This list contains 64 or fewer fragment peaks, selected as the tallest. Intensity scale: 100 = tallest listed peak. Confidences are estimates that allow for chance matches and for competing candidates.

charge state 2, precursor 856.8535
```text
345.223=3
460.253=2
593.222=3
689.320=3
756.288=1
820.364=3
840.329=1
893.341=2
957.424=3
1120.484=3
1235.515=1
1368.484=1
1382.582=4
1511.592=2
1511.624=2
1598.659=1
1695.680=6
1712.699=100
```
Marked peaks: y3 +LGR = 345.223, y4 +D = 460.253, y6 +ND = 689.320, y7 +M = 820.364, y8 +H = 957.424, y9 +Y = 1120.484, y10 +D = 1235.515, y11 +F = 1382.582, y12 +E = 1511.624, y13 +S = 1598.659, b5 = 593.222, b6 +Y = 756.288, b7 +H = 893.341, b11 = 1368.484, precursor = 1712.699
Likeliest peptide: NSEFDYHMNDDLGR
Assignment confidence: very strong
Chemical formula: C71H101N21O27S
Error: +1.6 ppm
Cleavages seen: 10 of 13
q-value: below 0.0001
Neutral mass: 1711.692 Da
Order taken from the database: N9-D10, L12-R14

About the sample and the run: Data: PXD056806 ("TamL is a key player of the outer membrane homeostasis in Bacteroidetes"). The specimen is from Flavobacterium johnsoniae. For digestion, trypsin was used. Instrument = timsTOF Pro.